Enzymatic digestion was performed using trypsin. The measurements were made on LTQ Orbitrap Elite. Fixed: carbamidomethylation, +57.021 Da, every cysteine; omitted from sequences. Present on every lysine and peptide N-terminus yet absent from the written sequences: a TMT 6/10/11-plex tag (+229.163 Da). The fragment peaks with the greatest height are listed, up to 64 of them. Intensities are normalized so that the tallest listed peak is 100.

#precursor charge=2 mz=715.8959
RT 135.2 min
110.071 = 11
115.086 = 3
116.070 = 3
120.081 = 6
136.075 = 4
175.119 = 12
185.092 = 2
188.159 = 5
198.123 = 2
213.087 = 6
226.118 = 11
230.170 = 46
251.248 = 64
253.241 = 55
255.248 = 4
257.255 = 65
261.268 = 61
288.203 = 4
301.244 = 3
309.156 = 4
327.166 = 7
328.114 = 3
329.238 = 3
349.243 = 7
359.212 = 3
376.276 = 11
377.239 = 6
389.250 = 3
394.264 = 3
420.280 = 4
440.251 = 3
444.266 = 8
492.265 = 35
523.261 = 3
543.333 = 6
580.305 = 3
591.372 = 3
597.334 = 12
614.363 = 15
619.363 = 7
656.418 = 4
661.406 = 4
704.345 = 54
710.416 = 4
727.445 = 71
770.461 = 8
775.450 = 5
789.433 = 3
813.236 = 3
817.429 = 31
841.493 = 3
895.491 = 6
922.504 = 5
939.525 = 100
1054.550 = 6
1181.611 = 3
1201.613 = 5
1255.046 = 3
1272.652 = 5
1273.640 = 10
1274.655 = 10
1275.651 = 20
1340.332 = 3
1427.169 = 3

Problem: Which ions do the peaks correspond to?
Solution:
- 175.119: y1 +R
- 288.203: y2 +L
- 389.250: y3 +T
- 614.363: y5 +PQ
- 727.445: y6 +L
- 939.525: y8 +PD
- 1054.550: y9 +D
- 377.239: b1 +F
- 492.265: b2 +D
- 704.345: b4 +PD
- 817.429: b5 +L
- 597.334: y5-NH3
- 710.416: y6-NH3
- 922.504: y8-NH3
- 349.243: a1
- 789.433: a5
- 185.092: int. DP-CO
- 198.123: int. PQ-CO
- 213.087: int. DP
- 226.118: int. PQ
- 309.156: int. PQT-H2O
- 327.166: int. PQT
- 328.114: int. DPD
- 440.251: int. LPQT
- 120.081: imm. F
- 230.170: intact tag

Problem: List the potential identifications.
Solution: FDPDLPQTLR
Chance of being right: 0.99

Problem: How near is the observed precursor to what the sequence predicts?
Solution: Theoretical m/z 715.8957; mass error +0.3 ppm.